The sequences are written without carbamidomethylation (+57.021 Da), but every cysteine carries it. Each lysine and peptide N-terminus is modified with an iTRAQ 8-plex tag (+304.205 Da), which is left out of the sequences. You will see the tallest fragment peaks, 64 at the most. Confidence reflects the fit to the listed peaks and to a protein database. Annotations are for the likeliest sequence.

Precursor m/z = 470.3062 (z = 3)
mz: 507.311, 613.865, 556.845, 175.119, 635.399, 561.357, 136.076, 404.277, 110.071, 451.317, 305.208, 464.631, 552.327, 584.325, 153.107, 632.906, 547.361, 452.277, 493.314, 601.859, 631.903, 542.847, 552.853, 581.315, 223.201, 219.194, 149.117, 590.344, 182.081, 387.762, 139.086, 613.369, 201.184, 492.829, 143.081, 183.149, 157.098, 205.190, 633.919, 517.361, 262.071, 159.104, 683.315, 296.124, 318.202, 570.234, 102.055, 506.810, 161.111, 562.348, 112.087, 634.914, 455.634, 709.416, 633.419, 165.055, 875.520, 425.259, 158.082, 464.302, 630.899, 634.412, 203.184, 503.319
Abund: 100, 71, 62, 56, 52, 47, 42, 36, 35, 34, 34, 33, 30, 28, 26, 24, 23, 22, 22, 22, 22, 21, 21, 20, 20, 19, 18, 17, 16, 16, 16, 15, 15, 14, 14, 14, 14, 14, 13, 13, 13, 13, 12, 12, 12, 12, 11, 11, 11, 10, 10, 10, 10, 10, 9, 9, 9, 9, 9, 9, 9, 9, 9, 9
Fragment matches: 175.119 is y1 +R; 425.259 is y3 +HI; 635.399 is y5 +PL; 318.202 is y5++; 503.319 is y8++ +LTR; 404.277 is b1 +V; 517.361 is b2 +L; 387.762 is b4++ +TR; 492.829 is b6++ +PL; 561.357 is b7++ +H; 875.520 is y7-NH3; 464.302 is p-H2O+++; 464.631 is p-NH3+++; 110.071 is H immonium; 112.087 is R-NH3 immonium
Matches:
1) VLTRPLHIR [99%]
Modified residues: only the fixed ones
Molecular formula: C57[13C]7H113N20[15N]O14
Share of listed intensity explained: 26%
Protein: 1,3-beta-glucan synthase (BGS1, B7FQP6)
Taxon: Phaeodactylum tricornutum
Neutral mass: 1407.897 Da
Order not shown by the fragments: T3-R4, P5-L6

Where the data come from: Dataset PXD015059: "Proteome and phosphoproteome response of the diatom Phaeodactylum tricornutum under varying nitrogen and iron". Sample origin: Phaeodactylum tricornutum. The sample: material: cells. Cleaved with trypsin. Instrument of acquisition: LTQ Orbitrap Velos.